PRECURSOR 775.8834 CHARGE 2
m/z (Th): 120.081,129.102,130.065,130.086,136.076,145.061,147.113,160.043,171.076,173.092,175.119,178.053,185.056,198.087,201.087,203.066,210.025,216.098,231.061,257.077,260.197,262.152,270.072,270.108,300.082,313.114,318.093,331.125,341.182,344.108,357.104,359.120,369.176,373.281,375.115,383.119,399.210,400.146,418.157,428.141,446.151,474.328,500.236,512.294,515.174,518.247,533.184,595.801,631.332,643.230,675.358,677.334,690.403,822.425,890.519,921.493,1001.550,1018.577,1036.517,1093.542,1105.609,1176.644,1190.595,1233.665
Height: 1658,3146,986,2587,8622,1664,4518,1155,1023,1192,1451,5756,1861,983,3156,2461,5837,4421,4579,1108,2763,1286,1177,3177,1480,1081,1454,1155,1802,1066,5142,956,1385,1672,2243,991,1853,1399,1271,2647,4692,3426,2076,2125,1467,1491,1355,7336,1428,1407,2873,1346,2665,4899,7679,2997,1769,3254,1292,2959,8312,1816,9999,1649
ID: DDSGASQISSETLIK
Certainty: secure
Mods: none
Mass error: +3.3 ppm
Explained intensity: 48%
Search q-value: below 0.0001
Source protein: Developmental pluripotency-associated protein 3 (DPPA3, Q6W0C5)
Position in protein: 25-39
Protein's organism: Homo sapiens
Interpreted peaks:
* 129.102 = y1-H2O+
* 130.086 = y1-NH3+
* 145.061 = int(SG)
* 147.113 = y1+
* 198.087 = int(SQ-H2O)
* 203.066 = a2+
* 216.098 = int(SQ)
* 231.061 = b2+
* 260.197 = y2+
* 300.082 = b3-H2O+
* 318.093 = b3+
* 331.125 = int(DSGA)
* 357.104 = b4-H2O+
* 373.281 = y3+
* 375.115 = b4+
* 418.157 = a5+
* 428.141 = b5-H2O+
* 446.151 = b5+
* 474.328 = y4+
* 515.174 = b6-H2O+
* 533.184 = b6+
* 643.230 = b7-H2O+
* 690.403 = y6+
* 890.519 = y8+
* 1001.550 = y9-NH3+
* 1018.577 = y9+
* 1105.609 = y10+
* 1176.644 = y11+
* 1233.665 = y12+

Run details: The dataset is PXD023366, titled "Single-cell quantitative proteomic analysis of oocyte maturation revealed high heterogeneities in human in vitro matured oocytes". Taxonomy: Homo sapiens. Single-cell label-free proteomics compared human oocytes at the germinal vesicle (immature) stage with metaphase II oocytes matured in vitro or in vivo, to describe protein changes during maturation and heterogeneity of in vitro matured oocytes. Several oocytes were often taken from the same donor. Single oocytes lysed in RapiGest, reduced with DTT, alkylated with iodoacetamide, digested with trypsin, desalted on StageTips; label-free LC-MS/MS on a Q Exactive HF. Sample details: material: oocyte (single cell); time: metaphase II; treatment: in vitro maturation. Protease used: trypsin. Which instrument and fragmentation? Q Exactive HF and HCD.